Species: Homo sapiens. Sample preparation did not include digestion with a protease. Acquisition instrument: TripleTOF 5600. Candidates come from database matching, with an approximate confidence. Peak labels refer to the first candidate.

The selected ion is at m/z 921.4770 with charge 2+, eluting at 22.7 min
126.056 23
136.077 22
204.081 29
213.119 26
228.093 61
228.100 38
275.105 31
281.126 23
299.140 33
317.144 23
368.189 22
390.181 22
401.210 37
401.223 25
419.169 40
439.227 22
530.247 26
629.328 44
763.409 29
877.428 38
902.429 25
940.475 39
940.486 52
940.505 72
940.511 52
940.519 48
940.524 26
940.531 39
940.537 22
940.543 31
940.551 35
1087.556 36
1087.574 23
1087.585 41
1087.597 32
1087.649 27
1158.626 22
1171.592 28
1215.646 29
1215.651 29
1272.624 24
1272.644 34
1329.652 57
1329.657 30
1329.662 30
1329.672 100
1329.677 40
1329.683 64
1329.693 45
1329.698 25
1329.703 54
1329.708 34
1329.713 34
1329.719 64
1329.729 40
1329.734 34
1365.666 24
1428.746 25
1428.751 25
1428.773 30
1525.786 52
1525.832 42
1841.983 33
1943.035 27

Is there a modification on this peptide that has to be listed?
No modification to report.

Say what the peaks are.
y3 +REP	401.21
y4 +E	530.25
y5 +V	629.33
y8 +PTI	940.51
y9 +F	1087.57
y10 +A	1158.63
y11 +G	1215.65
y12 +G	1272.64
y13 +G	1329.68
y14 +V	1428.75
y15 +P	1525.79
y15^2	763.41
b4	317.14
b11	902.43
b3-18	228.10
b4-18	299.14
int(PVGGG)	368.19
int(PVGGGA)	439.23

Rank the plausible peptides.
{"GSTAPVGGGAFPTIVEREP": "99%"}

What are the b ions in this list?
b4 and b11.

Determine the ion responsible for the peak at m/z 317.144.
m/z: 317.144 | Ion: b4 | Description: the first 4 residues (GSTA), charge 1+

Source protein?
Protein disulfide-isomerase A6 (PDIA6, Q15084), residues 393 to 411.

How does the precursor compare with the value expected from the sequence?
With a calculated m/z of 921.4732, the error comes to +4.1 ppm.